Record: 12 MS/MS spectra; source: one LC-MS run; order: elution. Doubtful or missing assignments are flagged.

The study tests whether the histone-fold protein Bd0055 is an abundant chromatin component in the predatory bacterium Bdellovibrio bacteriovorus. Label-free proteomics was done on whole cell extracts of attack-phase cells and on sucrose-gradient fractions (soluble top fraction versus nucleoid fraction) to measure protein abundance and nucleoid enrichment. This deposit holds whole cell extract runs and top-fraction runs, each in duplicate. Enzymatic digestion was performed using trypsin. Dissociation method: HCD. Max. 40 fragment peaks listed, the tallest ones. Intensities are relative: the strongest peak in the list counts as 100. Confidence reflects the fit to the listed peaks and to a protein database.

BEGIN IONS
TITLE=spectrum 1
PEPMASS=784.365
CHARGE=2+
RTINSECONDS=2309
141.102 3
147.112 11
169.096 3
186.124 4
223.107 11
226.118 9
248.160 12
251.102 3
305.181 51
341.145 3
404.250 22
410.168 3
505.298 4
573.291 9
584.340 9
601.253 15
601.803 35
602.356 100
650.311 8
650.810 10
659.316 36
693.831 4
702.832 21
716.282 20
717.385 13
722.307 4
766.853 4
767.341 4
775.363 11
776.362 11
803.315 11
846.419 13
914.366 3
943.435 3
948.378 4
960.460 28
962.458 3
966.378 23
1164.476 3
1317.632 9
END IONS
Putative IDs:
1) YSNGK(+58.01)NEDPTVGTK - about even, 60%
2) something unlisted - about even, 40%
Assignments: 147.112 is y1, 248.160 is y2, 305.181 is y3, 404.250 is y4, 505.298 is y5, 602.356 is y6, 717.385 is y7, 846.419 is y8, 960.460 is y9, 1317.632 is y12, 659.316 is y12++, 702.832 is y13++, 251.102 is b2, 722.307 is b6, 966.378 is b8, 1164.476 is b10, 584.340 is y6-H2O, 943.435 is y9-NH3, 650.311 is y12-H2O++, 650.810 is y12-NH3++, 693.831 is y13-H2O++, 948.378 is b8-H2O, 223.107 is a2, 775.363 is precursor-H2O++

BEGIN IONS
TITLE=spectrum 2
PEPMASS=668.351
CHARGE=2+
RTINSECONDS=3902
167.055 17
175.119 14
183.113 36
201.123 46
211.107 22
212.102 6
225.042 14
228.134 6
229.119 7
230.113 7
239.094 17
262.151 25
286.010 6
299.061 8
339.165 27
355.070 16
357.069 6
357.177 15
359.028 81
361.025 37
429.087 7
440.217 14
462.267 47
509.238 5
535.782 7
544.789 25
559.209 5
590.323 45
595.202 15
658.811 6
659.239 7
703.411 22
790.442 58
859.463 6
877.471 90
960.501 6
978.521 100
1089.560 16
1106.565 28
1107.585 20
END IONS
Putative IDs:
1) EVQTSSLQSISR at M+1 - almost certain, 99%
Modified residues: none | Elemental formula: C54H95N17O22 | Bonds covered: 9 of 11 | From protein: Acriflavin resistance protein (B9G79_13595, A0A1Z3NAQ4)
Assignments: 175.119 is y1, 262.151 is y2, 462.267 is y4, 590.323 is y5, 703.411 is y6, 790.442 is y7, 877.471 is y8, 978.521 is y9, 229.119 is b2, 357.177 is b3, 859.463 is y8-H2O, 960.501 is y9-H2O, 1089.560 is y10-NH3, 544.789 is y10-H2O++, 211.107 is b2-H2O, 339.165 is b3-H2O, 440.217 is b4-H2O, 201.123 is a2, 212.102 is int. QT-H2O, 228.134 is int. VQ, 230.113 is int. QT

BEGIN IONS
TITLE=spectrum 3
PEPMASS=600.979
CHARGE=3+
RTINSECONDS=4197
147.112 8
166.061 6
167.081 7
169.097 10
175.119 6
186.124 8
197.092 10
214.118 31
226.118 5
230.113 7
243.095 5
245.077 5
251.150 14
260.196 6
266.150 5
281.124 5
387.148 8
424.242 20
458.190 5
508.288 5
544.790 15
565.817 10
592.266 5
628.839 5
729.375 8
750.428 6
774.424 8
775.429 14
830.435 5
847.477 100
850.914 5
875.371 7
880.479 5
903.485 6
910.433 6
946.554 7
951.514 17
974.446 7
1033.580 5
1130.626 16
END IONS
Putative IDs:
1) VNVDENPSVPGK(+57.02)YGIR - more likely than not, 75%
2) something unlisted - less likely, 25%
Assignments: 175.119 is y1, 508.288 is y4, 750.428 is y6, 847.477 is y7, 424.242 is y7++, 946.554 is y8, 1033.580 is y9, 1130.626 is y10, 565.817 is y10++, 214.118 is b2, 197.092 is b2-NH3, 186.124 is a2, 245.077 is int. DE, 458.190 is int. NVDE

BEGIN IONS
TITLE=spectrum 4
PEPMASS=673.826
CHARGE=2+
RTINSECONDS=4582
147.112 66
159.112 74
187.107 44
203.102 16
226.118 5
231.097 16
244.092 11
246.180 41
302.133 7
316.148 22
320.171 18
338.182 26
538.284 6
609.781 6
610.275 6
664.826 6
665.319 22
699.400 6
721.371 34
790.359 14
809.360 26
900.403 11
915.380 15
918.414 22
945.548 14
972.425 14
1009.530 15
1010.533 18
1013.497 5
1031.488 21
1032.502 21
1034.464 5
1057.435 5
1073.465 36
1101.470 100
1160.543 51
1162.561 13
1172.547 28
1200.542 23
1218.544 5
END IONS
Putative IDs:
1) SVELQTEYEVK plus a sodium ion in place of a proton (+21.982 Da), site not determined - highly likely, 90%
From protein: ATP synthase subunit b (atpF, A0A1Z3N3P3)
Assignments: 147.112 is y1, 246.180 is y2, 538.284 is y4, 790.359 is y6, 918.414 is y7, 1031.488 is y8, 1160.543 is y9, 187.107 is b2, 316.148 is b3, 809.360 is b7, 972.425 is b8, 1101.470 is b9, 1200.542 is b10, 900.403 is y7-H2O, 1013.497 is y8-H2O, 159.112 is a2, 1073.465 is a9, 1172.547 is a10, 664.826 is precursor-H2O++, 665.319 is precursor-NH3++

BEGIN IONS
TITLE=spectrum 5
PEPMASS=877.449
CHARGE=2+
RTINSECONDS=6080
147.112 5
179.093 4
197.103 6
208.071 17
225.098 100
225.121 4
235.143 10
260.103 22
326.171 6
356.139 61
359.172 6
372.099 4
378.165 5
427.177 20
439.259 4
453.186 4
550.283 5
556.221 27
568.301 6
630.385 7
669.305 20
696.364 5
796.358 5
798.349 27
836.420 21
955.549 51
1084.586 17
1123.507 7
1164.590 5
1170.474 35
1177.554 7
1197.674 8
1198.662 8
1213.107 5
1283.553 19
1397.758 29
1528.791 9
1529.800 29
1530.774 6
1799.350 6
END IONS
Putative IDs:
1) SHMAELEPEVLEQIK at M+1 - almost certain, 99%
Modified residues: none | Elemental formula: C76H125N19O26S | Bonds covered: 8 of 14 | From protein: Translation initiation factor IF-2 (infB, Q6MMS6)
Assignments: 147.112 is y1, 630.385 is y5, 955.549 is y8, 1084.586 is y9, 1197.674 is y10, 1397.758 is y12, 1528.791 is y13, 225.098 is b2, 356.139 is b3, 427.177 is b4, 556.221 is b5, 669.305 is b6, 798.349 is b7, 1123.507 is b10, 197.103 is a2, 326.171 is int. PEV, 439.259 is int. PEVL, 568.301 is int. PEVLE, 1529.800 is y13 iso1

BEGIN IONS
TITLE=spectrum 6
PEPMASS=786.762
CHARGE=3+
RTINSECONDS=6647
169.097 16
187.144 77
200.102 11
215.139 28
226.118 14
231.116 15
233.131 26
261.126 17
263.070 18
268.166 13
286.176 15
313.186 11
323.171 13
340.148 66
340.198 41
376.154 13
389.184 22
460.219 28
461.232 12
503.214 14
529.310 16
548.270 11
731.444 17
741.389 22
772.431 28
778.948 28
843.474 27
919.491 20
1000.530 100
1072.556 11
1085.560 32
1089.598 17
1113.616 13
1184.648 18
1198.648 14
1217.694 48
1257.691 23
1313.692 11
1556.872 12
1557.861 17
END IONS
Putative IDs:
1) TIAQTDATPGK(+57.02)PFIEPQFVLK - about even, 40%
2) something unlisted - about even, 60%
Assignments: 731.444 is y6, 1217.694 is y10, 1556.872 is y13, 778.948 is y13++, 1072.556 is y19++, 215.139 is b2, 286.176 is b3, 843.474 is y7-NH3, 268.166 is b3-H2O, 741.389 is b14-NH3++, 187.144 is a2, 200.102 is int. AQ, 226.118 is int. PQ, 313.186 is int. IAQ, 340.198 is int. PGK(+57.02)

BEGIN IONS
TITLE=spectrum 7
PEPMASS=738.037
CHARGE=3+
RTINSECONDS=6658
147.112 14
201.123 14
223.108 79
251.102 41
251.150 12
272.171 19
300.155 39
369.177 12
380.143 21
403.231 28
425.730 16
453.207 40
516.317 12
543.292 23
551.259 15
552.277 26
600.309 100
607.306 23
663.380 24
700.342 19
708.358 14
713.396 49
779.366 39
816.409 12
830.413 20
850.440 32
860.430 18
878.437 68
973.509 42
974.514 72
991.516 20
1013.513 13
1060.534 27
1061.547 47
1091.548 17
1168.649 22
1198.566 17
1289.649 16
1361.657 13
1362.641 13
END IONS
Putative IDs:
1) DSLHVFLADEAYHIGPSPSR at M+1 - highly likely, 90%
Modified residues: none | Elemental formula: C99H147N27O31 | Bonds covered: 9 of 19 | From protein: Acetyl-CoA carboxylase biotin carboxylase subunit (B9G79_00425, A0A1Z3N3U8)
Assignments: 543.292 is y5, 600.309 is y6, 713.396 is y7, 850.440 is y8, 425.730 is y8++, 1013.513 is y9, 607.306 is y11++, 700.342 is y13++, 830.413 is y15++, 453.207 is b4, 552.277 is b5, 1198.566 is b11, 1361.657 is b12, 300.155 is int. LAD, 369.177 is int. PSPS

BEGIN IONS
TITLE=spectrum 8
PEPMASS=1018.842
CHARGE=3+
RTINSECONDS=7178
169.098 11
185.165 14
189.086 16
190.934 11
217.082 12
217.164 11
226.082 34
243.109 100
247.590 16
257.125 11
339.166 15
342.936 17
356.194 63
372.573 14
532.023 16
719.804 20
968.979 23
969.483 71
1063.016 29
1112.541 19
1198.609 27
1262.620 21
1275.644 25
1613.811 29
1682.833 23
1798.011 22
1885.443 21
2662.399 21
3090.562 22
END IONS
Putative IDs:
1) NQLSNTATVEQAALGGVHPVAEM(+15.99)LNVMDK at M+1 - less likely, 30%
2) NQLSNTATVEQAALGGVHPVAEMLNVM(+15.99)DK at M+1 - less likely, 30%
3) something unlisted - about even, 40%
Positional isomers that this scan does not fully resolve.
Assignments (best match): 1262.620 is y11, 1063.016 is y20++, 1112.541 is y21++, 1198.609 is y23++, 243.109 is b2, 356.194 is b3, 226.082 is b2-NH3, 339.166 is b3-NH3

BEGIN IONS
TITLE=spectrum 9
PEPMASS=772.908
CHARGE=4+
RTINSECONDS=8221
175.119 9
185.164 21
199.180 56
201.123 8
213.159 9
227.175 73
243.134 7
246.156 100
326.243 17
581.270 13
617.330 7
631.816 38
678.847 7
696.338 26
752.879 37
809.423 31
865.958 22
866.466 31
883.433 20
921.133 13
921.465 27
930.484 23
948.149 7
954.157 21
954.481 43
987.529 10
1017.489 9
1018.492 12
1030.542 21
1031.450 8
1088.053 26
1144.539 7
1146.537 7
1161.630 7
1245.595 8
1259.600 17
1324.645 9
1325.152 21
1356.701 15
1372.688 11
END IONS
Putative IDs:
1) ILVIDDDKDSLEILLEPLRWEGYDAR at M+2 - almost certain, 99%
Modified residues: none | Elemental formula: C139H220N34O45 | Bonds covered: 14 of 25
Assignments: 175.119 is y1, 246.156 is y2, 581.270 is y5, 631.816 is y10++, 696.338 is y11++, 752.879 is y12++, 809.423 is y13++, 865.958 is y14++, 930.484 is y15++, 1030.542 is y17++, 1088.053 is y18++, 1324.645 is y22++, 883.433 is y22+++, 921.133 is y23+++, 954.157 is y24+++, 227.175 is b2, 326.243 is b3, 678.847 is b12++, 1245.595 is y10-NH3, 199.180 is a2, 185.164 is int. LV-CO, 201.123 is int. SL, 213.159 is int. LV, 243.134 is int. LE, 866.466 is y14++ iso1, 921.465 is y23+++ iso1, 1325.152 is y22++ iso1

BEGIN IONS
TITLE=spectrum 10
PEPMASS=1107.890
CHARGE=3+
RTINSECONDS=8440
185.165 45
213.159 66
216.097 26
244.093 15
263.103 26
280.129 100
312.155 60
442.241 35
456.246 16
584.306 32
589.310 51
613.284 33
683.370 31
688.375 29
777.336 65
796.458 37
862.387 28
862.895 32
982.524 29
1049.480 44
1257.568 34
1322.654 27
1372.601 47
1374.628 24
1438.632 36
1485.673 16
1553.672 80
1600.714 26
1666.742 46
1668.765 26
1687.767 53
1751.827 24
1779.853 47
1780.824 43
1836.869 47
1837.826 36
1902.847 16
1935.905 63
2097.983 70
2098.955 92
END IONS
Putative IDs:
1) VLVDGAQIVSQLPVDVSDIDC(+57.02)DFFVFSAHK at M+1 - highly likely, 90%
Modified residues: carbamidomethylation on C21 | Elemental formula: C150H230N36O47S | Bonds covered: 13 of 29 | From protein: Cysteine desulfurase (csdB, Q6MRA3)
Assignments: 442.241 is y4, 589.310 is y5, 688.375 is y6, 982.524 is y8, 1257.568 is y10, 1372.601 is y11, 1485.673 is y12, 1600.714 is y13, 1687.767 is y14, 2097.983 is y18, 1049.480 is y18++, 213.159 is b2, 683.370 is b7, 796.458 is b8, 185.165 is a2, 244.093 is int. DGA, 312.155 is int. PVD, 613.284 is int. PVDVSD

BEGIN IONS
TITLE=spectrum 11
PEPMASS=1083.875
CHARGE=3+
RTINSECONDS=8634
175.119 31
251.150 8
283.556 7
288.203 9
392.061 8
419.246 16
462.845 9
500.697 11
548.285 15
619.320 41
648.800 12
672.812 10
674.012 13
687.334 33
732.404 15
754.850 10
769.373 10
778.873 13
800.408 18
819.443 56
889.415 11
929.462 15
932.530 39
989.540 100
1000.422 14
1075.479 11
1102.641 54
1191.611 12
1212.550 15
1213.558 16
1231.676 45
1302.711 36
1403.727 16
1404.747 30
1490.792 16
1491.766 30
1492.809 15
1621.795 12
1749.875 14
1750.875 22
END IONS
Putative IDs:
1) LHMDNGGQM(+15.99)LVTLAGAMSTAELGLSLAEMIR at M+3 - more likely than not, 70%
2) LHM(+15.99)DNGGQMLVTLAGAMSTAELGLSLAEMIR at M+3 - less likely, 25%
Positional isomers that this scan does not fully resolve.
From protein: Deoxyhypusine synthase (B9G79_07475, A0A1Z3N7H5)
Assignments (best match): 175.119 is y1, 288.203 is y2, 419.246 is y3, 548.285 is y4, 619.320 is y5, 732.404 is y6, 819.443 is y7, 932.530 is y8, 989.540 is y9, 1102.641 is y10, 1231.676 is y11, 1302.711 is y12, 1490.792 is y14, 1749.875 is y17, 251.150 is b2, 500.697 is b9++, 1212.550 is b11, 648.800 is b12-NH3++, 769.373 is b15-NH3++, 1213.558 is b11 iso1, 1750.875 is y17 iso1

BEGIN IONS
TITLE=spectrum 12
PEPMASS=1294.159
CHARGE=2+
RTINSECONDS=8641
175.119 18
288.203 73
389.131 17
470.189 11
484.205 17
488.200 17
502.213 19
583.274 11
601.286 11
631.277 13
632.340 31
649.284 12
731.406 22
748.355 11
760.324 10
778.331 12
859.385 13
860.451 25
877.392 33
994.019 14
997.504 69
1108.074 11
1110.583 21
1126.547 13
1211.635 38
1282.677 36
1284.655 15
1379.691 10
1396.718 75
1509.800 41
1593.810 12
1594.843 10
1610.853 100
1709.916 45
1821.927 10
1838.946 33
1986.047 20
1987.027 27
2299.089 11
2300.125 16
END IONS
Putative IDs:
1) VSADDLFEVTLNATIHEVTQDLR at M+1 - almost certain, 99%
Modified residues: none | Elemental formula: C112H180N30O40 | Bonds covered: 16 of 22 | From protein: Transcriptional regulator (B9G79_06785, A0A1Z3N770)
Assignments: 175.119 is y1, 288.203 is y2, 632.340 is y5, 731.406 is y6, 860.451 is y7, 997.504 is y8, 1110.583 is y9, 1211.635 is y10, 1282.677 is y11, 1396.718 is y12, 1509.800 is y13, 1610.853 is y14, 1709.916 is y15, 1838.946 is y16, 1986.047 is y17, 488.200 is b5, 601.286 is b6, 748.355 is b7, 877.392 is b8, 2299.089 is b21, 1379.691 is y12-NH3, 1593.810 is y14-NH3, 1821.927 is y16-NH3, 470.189 is b5-H2O, 583.274 is b6-H2O, 859.385 is b8-H2O, 1284.655 is precursor-H2O++, 389.131 is int. SADD